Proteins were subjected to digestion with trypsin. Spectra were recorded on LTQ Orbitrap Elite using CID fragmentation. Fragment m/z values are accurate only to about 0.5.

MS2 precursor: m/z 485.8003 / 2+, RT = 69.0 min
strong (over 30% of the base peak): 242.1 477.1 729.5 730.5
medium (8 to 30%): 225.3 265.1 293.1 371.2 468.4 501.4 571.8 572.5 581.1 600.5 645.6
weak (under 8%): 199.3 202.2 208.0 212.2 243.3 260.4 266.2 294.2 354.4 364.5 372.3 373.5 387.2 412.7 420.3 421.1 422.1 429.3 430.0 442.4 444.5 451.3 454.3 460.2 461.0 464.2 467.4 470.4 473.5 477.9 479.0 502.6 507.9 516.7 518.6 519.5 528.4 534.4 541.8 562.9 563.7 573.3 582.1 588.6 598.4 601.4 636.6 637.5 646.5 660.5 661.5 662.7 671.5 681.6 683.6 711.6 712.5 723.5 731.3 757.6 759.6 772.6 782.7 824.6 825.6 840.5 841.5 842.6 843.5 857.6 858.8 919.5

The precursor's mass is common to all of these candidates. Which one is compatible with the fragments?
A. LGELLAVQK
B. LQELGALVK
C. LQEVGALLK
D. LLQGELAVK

C.

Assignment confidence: 0.99
Fragment ions: {"y7": 729.5, "parent-18(2+)": 477.1, "y7 M+1": 730.5, "b2": 242.1, "y6": 600.5, "b3": 371.2, "y5": 501.4, "b2-17": 225.3, "y8(2+)": 429.3, "y6 M+1": 601.4, "b4": 470.4, "y8-17": 840.5, "b3 M+1": 372.3, "b8": 824.6, "y8": 857.6, "b8 M+1": 825.6, "y8 M+1": 858.8}